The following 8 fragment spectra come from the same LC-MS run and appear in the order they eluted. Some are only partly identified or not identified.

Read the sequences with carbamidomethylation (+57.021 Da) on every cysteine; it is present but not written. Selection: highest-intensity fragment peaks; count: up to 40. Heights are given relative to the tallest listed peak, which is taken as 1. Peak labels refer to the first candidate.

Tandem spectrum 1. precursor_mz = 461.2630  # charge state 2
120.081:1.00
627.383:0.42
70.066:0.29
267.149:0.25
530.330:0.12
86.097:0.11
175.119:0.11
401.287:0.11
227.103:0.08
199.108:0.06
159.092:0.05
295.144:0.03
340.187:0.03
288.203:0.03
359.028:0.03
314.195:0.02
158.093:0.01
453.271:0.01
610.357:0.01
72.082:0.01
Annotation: F immonium (120.081) | y5 (627.383) | P immonium (70.066) | a2 (267.149) | y4 (530.330) | L/I immonium (86.097) | y1 (175.119) | y3 (401.287) | internal PE (227.103) | internal PE-CO (199.108) | b2 (295.144) | internal PEL (340.187) | y2 (288.203) | y5²⁺ (314.195) | y1-NH3 (158.093) | internal PELL (453.271) | y5-NH3 (610.357)
Top candidate: FFPELLR
Chance of being right: 99%

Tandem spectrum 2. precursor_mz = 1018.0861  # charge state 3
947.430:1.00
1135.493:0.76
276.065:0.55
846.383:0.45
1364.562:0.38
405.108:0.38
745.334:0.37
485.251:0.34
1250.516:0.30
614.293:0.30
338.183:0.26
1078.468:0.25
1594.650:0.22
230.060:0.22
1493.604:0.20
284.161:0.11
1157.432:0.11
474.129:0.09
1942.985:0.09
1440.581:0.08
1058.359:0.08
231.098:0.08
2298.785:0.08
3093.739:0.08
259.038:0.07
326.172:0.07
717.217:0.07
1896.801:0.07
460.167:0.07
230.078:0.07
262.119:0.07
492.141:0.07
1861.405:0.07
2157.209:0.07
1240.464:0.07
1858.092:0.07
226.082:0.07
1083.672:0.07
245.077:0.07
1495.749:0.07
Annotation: y7 (947.430) | y9 (1135.493) | b2 (276.065) | y6 (846.383) | y11 (1364.562) | b3 (405.108) | y5 (745.334) | y3 (485.251) | y10 (1250.516) | y4 (614.293) | y2 (338.183) | y8 (1078.468) | y13 (1594.650) | y12 (1493.604) | b9 (1157.432) | b4-H2O (474.129) | b12-H2O (1440.581) | b8 (1058.359) | internal TE (231.098) | b6-H2O (717.217) | internal DESQ (460.167) | internal ND (230.078) | b4 (492.141) | b10-H2O (1240.464) | internal DE (245.077)
Top candidate: CDESQDWHVTSLTENDGMTTMEFYR
Chance of being right: 99%

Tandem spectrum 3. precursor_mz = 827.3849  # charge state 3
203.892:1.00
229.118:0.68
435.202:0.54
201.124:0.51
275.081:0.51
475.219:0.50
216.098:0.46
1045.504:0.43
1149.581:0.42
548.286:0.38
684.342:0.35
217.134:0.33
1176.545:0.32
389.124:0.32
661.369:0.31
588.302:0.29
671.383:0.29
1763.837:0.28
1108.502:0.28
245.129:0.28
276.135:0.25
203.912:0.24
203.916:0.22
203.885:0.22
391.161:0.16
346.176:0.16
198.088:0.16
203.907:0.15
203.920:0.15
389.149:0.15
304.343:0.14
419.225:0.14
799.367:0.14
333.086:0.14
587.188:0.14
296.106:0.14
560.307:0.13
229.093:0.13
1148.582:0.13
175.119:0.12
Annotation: internal PFTE (475.219) | b2 (216.098) | y9 (1045.504) | y6 (684.342) | y10 (1176.545) | internal NCN (389.124) | internal PFTEI (588.302) | y15 (1763.837) | internal PFT (346.176) | b2-H2O (198.088) | y4 (419.225) | y7 (799.367) | b5-NH3 (587.188)
Top candidate: TNCNNIPFTEIMFVDHQTGNK
Chance of being right: 90%
Another precursor seems to contribute: VEFQDCLVLLCQK [z=2] - b2 (229.118) | y3 (435.202) | y4 (548.286) | y5 (661.369) | y9 (1148.582)

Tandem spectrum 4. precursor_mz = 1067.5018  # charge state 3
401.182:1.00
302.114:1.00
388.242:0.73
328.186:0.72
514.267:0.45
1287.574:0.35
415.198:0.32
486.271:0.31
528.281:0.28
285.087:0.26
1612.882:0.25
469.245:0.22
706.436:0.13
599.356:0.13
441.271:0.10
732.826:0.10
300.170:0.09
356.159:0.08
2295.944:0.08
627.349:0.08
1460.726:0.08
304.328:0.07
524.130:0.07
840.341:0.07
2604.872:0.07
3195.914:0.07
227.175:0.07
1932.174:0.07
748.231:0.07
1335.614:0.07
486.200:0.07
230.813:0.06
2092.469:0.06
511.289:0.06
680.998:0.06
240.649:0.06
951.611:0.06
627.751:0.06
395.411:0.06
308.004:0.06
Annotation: b3 (401.182) | b2 (302.114) | y3 (388.242) | internal DVL (328.186) | b4 (514.267) | y25²⁺ (1287.574) | a4 (486.271) | a5 (599.356) | internal DVLL (441.271) | b5 (627.349) | internal LL (227.175) | y26-NH3²⁺ (1335.614)
Top candidate: WDVLLPTGSGTFEGYVGWGQSCAASADGRR
Chance of being right: 60%

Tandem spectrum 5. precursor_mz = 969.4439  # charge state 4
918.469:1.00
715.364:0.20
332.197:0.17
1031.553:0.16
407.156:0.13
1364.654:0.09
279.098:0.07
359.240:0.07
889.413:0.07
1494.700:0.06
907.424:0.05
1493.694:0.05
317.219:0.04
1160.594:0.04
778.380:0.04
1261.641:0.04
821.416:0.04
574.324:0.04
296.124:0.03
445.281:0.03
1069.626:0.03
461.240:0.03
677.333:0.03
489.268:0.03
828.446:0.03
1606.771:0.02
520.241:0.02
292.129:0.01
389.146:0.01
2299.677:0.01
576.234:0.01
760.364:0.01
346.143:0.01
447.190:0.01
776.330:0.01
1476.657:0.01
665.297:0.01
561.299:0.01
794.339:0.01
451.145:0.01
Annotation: y7 (715.364) | b3 (407.156) | b2 (279.098) | y3 (317.219) | y10 (1069.626) | y5 (489.268) | y8 (828.446) | b4 (520.241) | b3-H2O (389.146) | internal DDGY (451.145)
Top candidate: DYQLTNIDDGYLCLMDDGGDMREDLKIPEGDLGK
Chance of being right: 60%

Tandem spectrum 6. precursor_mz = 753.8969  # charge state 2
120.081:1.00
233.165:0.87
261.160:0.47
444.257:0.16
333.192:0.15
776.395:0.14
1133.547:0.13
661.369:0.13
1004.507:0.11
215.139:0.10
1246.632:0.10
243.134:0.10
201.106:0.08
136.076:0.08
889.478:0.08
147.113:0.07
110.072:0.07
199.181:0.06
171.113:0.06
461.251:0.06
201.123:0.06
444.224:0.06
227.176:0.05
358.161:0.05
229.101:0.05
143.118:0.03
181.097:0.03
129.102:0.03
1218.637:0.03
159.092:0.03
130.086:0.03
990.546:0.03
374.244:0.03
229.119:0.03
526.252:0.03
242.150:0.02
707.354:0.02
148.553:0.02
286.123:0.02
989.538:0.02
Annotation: F immonium (120.081) | a2 (233.165) | b2 (261.160) | y2 (333.192) | y6 (776.395) | y9 (1133.547) | y5 (661.369) | y8 (1004.507) | internal LE-CO (215.139) | y10 (1246.632) | internal LE (243.134) | y7 (889.478) | y1 (147.113) | internal LL-CO (199.181) | y3 (461.251) | internal SL (201.123) | y3-NH3 (444.224) | internal LL (227.176) | internal LED (358.161) | y1-H2O (129.102) | W immonium (159.092) | y1-NH3 (130.086) | b3 (374.244) | internal DI (229.119) | internal LQ (242.150)
Top candidate: FLLEDIDSLQWK
Chance of being right: 99%

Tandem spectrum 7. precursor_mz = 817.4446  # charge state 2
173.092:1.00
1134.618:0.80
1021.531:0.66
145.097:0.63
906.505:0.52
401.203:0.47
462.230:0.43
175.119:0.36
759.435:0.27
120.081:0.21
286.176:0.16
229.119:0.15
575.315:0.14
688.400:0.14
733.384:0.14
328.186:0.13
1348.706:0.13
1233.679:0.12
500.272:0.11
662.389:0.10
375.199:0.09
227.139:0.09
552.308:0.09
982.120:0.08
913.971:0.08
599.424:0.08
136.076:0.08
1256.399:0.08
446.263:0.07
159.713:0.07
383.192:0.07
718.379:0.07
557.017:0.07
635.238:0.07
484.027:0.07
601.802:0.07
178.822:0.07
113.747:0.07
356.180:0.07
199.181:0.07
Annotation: b2 (173.092) | y10 (1134.618) | y9 (1021.531) | a2 (145.097) | y8 (906.505) | b4 (401.203) | y4 (462.230) | y1 (175.119) | y7 (759.435) | F immonium (120.081) | b3 (286.176) | internal LD (229.119) | y5 (575.315) | y6 (688.400) | internal LDV (328.186) | y12 (1348.706) | y11 (1233.679) | b5 (500.272) | y3 (375.199) | b4-H2O (383.192)
Top candidate: TALDVLDFALLSAER
Chance of being right: 99%

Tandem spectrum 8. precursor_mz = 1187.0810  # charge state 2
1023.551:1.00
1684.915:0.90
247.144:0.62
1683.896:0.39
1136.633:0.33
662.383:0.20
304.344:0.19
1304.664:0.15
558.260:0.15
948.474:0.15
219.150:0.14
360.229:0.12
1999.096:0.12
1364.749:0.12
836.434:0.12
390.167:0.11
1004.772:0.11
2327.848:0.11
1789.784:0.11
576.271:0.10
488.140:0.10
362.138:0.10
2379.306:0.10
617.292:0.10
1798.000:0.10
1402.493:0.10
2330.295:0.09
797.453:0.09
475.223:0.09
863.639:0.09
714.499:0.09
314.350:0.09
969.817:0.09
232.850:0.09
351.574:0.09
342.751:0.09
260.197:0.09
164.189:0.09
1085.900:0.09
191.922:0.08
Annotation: y8 (1023.551) | b2 (247.144) | y9 (1136.633) | a2 (219.150) | b3 (360.229) | y11 (1364.749) | internal PEY (390.167) | internal PEYLN (617.292) | y6 (797.453) | y2 (260.197)
Top candidate: VFIMDNCEDIIPEYLNFIK
Chance of being right: 90%
Another precursor seems to contribute: TITEMLPGILNQLGNDSLSSLR [z=2] - b5 (576.271) | y6 (662.383) | y9 (948.474) | y16 (1683.896)

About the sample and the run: The proteins underwent trypsin digestion. Instrument used: Q Exactive.